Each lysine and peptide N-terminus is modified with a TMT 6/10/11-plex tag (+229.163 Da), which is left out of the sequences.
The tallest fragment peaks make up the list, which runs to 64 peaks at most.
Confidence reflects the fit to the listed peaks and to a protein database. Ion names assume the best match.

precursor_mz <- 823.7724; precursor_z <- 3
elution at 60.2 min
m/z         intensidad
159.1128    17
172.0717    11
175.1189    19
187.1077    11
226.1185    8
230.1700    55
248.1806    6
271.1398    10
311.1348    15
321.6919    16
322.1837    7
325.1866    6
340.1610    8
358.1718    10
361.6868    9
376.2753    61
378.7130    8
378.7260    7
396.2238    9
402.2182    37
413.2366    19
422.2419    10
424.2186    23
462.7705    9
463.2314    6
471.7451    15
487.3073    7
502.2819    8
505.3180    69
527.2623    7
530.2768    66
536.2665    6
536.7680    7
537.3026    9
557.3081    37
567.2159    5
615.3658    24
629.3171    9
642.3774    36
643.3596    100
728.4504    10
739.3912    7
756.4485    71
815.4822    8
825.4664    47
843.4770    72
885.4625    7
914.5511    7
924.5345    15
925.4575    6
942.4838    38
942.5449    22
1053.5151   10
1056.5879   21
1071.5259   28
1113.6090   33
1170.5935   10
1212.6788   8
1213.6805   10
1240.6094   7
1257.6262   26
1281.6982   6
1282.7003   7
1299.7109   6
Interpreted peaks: 376.2753 y1 +K, 505.3180 y2 +E, 642.3774 y3 +H, 321.6919 y3(2+), 378.7130 y4(2+) +N, 885.4625 y5 +E, 942.4838 y6 +G, 471.7451 y6(2+), 1071.5259 y7 +E, 536.2665 y7(2+), 1170.5935 y8 +V, 1257.6262 y9 +S, 629.3171 y9(2+), 402.2182 b2 +GD, 530.2768 b3 +Q, 643.3596 b4 +L, 756.4485 b5 +L, 843.4770 b6 +S, 942.5449 b7 +V, 1056.5879 b8 +N, 1113.6090 b9 +G, 1212.6788 b10 +V, 1299.7109 b11 +S, 487.3073 y2-H2O, 739.3912 y4-NH3, 925.4575 y6-NH3, 463.2314 y6-NH3(2+), 1053.5151 y7-H2O, 527.2623 y7-H2O(2+), 1240.6094 y9-NH3, 825.4664 b6-H2O, 924.5345 b7-H2O, 1281.6982 b11-H2O, 502.2819 a3, 615.3658 a4, 728.4504 a5, 815.4822 a6, 914.5511 a7, 159.1128 internal SV-CO, 172.0717 internal NG, 187.1077 internal SV, 271.1398 internal VNG, 358.1718 internal SVNG, 230.1700 tag ion, 536.7680 y7(2+) iso1, 1213.6805 b10 iso1, 1282.7003 b11-H2O iso1
Leading candidate: GDQLLSVNGVSVEGENHEK
How sure: confident
Modified residues: only the fixed ones
Calculated mass: 2468.2913 Da
Precursor error: +1.7 ppm
Matched intensity: 84%
Bond coverage: 17 of 18
Taxon: Drosophila melanogaster

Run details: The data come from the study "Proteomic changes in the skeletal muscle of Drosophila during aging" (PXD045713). Derived from Drosophila melanogaster. Experimental condition: run type: fraction series; strain: w1118; material: thorax (skeletal muscle), male; mixed conditions: age 1 week and 8 weeks; fraction: 10. The proteins were cleaved with trypsin. Run on Orbitrap Fusion, fragmented with HCD.